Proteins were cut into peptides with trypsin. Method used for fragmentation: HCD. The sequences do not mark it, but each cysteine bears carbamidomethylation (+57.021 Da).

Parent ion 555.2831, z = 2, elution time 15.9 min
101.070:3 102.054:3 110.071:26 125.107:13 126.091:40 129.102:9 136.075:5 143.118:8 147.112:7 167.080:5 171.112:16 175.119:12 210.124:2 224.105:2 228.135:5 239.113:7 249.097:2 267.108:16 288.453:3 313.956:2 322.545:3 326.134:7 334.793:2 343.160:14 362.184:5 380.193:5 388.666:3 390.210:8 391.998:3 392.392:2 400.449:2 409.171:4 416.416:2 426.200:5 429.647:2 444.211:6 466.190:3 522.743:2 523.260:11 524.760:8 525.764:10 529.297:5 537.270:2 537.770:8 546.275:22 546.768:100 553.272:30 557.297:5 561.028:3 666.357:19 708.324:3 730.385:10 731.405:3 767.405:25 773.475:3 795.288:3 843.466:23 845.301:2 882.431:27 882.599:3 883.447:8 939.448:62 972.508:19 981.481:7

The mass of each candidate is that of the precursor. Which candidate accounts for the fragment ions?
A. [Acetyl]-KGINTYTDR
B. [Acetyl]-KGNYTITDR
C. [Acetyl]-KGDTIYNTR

The peptide is [Acetyl]-KGDTIYNTR (C). Per candidate, the matched b and y ions number 5 for A, 5 for B and 12 for C.

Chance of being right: 99%
Peak labels: Imm-Y = 136.075, a1 = 143.118, b1 = 171.112, y1 = 175.119, b2-H2O = 210.124, b2 = 228.135, b3-NH3 = 326.134, b3 = 343.160, y3 = 390.210, b4-H2O = 426.200, b4 = 444.211, a5 = 529.297, parent-H2O 2+ = 546.275, parent-NH3 2+ = 546.768, y4 = 553.272, b5 = 557.297, y5 = 666.357, y6 = 767.405, y7 = 882.431, y8 = 939.448